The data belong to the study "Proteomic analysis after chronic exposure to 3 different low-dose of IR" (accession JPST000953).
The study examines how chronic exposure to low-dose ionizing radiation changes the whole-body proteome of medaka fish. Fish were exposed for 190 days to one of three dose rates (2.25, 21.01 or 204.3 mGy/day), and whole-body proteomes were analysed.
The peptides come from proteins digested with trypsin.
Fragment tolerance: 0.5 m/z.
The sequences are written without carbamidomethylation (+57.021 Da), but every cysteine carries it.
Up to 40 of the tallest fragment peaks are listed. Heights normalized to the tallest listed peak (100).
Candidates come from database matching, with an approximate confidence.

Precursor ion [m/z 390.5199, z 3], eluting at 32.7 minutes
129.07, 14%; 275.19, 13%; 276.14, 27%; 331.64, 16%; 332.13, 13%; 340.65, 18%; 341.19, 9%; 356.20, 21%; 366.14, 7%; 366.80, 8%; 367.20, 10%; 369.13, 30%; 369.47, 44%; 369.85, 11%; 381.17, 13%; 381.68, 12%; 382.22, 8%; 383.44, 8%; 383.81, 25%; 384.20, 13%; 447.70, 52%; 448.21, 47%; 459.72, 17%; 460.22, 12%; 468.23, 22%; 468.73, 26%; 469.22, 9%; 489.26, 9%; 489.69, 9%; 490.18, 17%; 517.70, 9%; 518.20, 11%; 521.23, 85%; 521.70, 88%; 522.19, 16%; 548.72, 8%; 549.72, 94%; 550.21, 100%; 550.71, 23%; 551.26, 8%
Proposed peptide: AGM(ox)VDEFEKK (99%)
Modified residues: oxidation on M3
Mass error: -4.7 ppm
Explained intensity: 36%
Observed mass: 1168.538 Da
Stretches of unproven order: V4-D5, E6-F7
Explained peaks:
129.07 → b2
275.19 → y2
276.14 → b3
340.65 → y5^2
383.81 → b7^2
447.70 → y7^2
490.18 → b5
521.70 → y8^2
550.21 → y9^2